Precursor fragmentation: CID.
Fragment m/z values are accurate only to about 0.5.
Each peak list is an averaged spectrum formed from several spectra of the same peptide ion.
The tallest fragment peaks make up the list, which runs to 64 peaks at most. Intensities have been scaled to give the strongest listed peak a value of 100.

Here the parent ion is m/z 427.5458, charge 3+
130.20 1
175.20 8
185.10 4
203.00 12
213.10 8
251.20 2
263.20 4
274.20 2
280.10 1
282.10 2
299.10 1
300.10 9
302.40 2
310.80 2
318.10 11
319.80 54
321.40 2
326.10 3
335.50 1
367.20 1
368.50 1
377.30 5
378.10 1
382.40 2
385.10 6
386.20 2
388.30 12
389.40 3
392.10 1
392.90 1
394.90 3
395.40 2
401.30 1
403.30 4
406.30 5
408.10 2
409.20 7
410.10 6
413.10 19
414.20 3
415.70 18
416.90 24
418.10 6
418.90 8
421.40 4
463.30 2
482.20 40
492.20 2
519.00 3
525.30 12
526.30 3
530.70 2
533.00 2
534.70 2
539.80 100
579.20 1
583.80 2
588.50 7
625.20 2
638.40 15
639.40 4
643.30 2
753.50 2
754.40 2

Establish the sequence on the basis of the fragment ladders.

The precursor ion (m/z 427.5458, charge 3+) has a neutral mass of 1279.616 Da.

Start at 19.018 (water plus a proton) and follow the y series from the C-terminus:
y1 175.20: +156.18 = R
y2 274.20: +99.00 = V
y3 388.30: +114.10 = N
y4 525.30: +137.00 = H
y5 638.40: +113.10 = L/I
y6 753.50: +115.10 = D
Interval from the last y ion to the full peptide (MH+): 527.12 = a stretch that the mass alone does not identify

For the b series, read from the N-terminus and start from a proton (1.007):
b2 203.00: +201.99 = a gap that may be A + M, or C + V, or D + S, or T + T (this step gives no order)
b3 318.10: +115.10 = D
b? 643.30: +325.20 = a stretch that the mass alone does not identify

The complement of y 753.50 lies 210.03 from b 318.10: a gap that may be L/I + P (this step gives no order)

What the steps support is <201.99>D<210.03>DLHNVR; they leave the rest open. Read L as L or I.

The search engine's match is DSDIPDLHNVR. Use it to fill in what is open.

201.99 Da is DS, whose residues add up to 202.059.
210.03 Da is IP, whose residues add up to 210.137.
Its calculated mass is 1279.616 Da, and the precursor gives 1279.616.

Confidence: secure
Peaks accounted for: 539.80 = y9++; 319.80 = y5++; 482.20 = y8++; 416.90 = y7-H2O++; 413.10 = b4-H2O+; 638.40 = y5+; 525.30 = y4+; 388.30 = y3+; 203.00 = b2+; 318.10 = b3+; 300.10 = b3-H2O+; 175.20 = y1+; 377.30 = y6++; 185.10 = b2-H2O+; 263.20 = y4++; 639.40 = y5+ isotope; 414.20 = b4-H2O+ isotope; 389.40 = y3+ isotope; 526.30 = y4+ isotope; 753.50 = y6+; 643.30 = b6+; 274.20 = y2+